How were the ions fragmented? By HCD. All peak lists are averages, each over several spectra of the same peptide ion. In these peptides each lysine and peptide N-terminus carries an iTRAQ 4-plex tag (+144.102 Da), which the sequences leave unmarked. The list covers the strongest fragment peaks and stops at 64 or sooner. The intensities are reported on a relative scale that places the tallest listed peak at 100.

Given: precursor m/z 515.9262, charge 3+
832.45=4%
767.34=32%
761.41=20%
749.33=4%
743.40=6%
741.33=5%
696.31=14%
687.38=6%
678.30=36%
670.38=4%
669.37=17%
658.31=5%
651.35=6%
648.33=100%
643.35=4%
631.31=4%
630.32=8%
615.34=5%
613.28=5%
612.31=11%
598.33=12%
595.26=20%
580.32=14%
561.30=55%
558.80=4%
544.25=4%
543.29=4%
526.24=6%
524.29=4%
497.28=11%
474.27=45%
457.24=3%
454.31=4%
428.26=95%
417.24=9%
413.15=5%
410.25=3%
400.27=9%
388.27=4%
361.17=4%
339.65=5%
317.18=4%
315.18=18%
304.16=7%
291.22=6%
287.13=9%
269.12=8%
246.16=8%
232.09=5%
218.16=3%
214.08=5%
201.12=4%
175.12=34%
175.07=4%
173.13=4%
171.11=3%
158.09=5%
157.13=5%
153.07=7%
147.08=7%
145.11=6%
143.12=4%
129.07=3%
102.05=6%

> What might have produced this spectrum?
1) TS[Phospho]LSTALSSGLER (95%)

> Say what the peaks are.
Imm-E 102.05, internal-GL-28 143.12, intact tag 145.11, internal-SS-28 147.08, y1-17 158.09, internal-GL 171.11, internal-LS-28 173.13, internal-SS 175.07, y1 175.12, internal-LS 201.12, internal-SSG-18 214.08, a1 218.16, internal-SSG 232.09, b1 246.16, y2-17 287.13, y2 304.16, b2-98 315.18, b2 413.15, y3 417.24, b3-98 428.26, y4-17 457.24, y4 474.27, b3 526.24, y5-18 543.29, y11-17^2 558.80, y5 561.30, b4-18 595.26, y6-18 630.32, y6-17 631.31, y6 648.33, b6-98 687.38, b5-18 696.31, y7-18 743.40, y7 761.41, b6-18 767.34, y8 832.45

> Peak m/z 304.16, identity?
m/z 304.16 is labelled y2, which refers to the last 2 residues (ER), charge 1+.